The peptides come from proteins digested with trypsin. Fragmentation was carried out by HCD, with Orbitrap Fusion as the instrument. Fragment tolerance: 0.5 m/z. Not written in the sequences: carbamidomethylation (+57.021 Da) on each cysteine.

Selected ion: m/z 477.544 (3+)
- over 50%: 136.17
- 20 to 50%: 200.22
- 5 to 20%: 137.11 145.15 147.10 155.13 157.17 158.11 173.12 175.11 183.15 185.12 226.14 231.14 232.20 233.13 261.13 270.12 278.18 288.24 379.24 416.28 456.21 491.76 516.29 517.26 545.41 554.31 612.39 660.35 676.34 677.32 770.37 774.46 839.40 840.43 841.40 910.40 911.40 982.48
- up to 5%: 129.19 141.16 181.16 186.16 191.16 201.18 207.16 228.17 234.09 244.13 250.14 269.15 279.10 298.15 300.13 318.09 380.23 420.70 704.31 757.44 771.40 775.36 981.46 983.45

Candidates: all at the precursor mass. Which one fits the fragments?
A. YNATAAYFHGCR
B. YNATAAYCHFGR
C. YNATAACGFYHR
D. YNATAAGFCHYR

YNATAAYCHFGR, labeled B.

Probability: 0.99
Fragment ions: Imm-Y = 136.17 | y1-H2O+ = 157.17 | y1+ = 175.11 | y2+ = 232.20 | a2+ = 250.14 | b2+ = 278.18 | y3+ = 379.24 | y3+ isotope = 380.23 | y4+ = 516.29 | y5+ = 676.34 | y6+ = 839.40 | y7+ = 910.40 | y8+ = 981.46